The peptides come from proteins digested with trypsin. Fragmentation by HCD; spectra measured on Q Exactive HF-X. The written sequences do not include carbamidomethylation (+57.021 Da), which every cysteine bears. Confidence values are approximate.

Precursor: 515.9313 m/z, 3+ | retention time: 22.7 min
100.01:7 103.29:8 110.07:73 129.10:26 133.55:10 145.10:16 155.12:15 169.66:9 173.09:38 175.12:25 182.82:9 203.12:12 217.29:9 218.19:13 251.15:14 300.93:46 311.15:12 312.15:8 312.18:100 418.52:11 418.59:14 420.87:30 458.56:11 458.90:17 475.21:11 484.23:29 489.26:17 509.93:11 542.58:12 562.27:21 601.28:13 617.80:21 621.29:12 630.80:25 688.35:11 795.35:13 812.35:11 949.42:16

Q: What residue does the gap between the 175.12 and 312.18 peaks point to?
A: Measured gap 137.06 versus residue mass 137.06: a match to histidine (H).

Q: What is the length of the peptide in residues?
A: The peptide has 15 residues.

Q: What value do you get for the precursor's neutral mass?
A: It comes to 1544.772 Da, via (m/z − 1.00728) × 3.

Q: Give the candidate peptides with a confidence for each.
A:
1. TALHGATVSSHGDHR (prob. 0.99)

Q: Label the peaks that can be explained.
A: H immonium = 110.07, a2 = 145.10, b2 = 173.09, y1 = 175.12, int LH = 251.15, y5++ = 311.15, y2 = 312.18, y12+++ = 420.87, y13+++ = 458.56, y13+++ isotope = 458.90, y4 = 484.23, p-H2O+++ = 509.93, y11++ = 562.27, b13++ = 617.80, y5 = 621.29, y12++ = 630.80, y7 = 795.35